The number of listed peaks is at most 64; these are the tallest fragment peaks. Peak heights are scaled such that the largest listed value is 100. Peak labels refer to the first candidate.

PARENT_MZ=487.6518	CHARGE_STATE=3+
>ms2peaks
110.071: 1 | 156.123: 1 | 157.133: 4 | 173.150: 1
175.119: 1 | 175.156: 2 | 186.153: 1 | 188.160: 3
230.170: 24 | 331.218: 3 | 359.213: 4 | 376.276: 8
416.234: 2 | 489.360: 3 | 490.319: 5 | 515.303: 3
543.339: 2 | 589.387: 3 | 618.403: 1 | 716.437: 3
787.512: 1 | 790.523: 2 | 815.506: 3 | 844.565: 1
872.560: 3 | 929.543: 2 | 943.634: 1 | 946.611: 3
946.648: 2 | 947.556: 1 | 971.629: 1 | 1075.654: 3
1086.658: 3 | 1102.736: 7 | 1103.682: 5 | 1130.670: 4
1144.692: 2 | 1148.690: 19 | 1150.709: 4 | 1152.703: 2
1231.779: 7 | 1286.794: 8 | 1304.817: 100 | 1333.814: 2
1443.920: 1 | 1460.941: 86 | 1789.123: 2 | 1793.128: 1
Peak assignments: 376.276 [y1]; 490.319 [y2]; 589.387 [y3]; 946.648 [y4]; 1102.736 [y6]; 359.213 [b1]; 416.234 [b2]; 515.303 [b3]; 872.560 [b4]; 971.629 [b5]; 543.339 [b6^2]; 331.218 [a1]; 844.565 [a4]; 943.634 [a5]; 1460.941 [p]; 230.170 [tag ion]
Likeliest peptide: (+229.16)-EGVK(+229.16)VNK(+229.16) 0.90
Elemental formula: C57[13C]12H120N13[15N]3O17; Calculated mass: 1459.9331 Da; Cleavages seen: 6 of 6; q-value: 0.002

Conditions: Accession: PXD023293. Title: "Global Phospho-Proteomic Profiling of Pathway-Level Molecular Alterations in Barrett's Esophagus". The sample comes from Homo sapiens. The sample: material: esophageal biopsy; multiplexed: Barrett's esophagus, paired adjacent normal and non-Barrett's control biopsies. Digestion protease: trypsin. The instrument in this experiment was Q Exactive HF-X. Peaks come from MaxQuant's processed lists, in which most multiply charged fragments are given as 1+.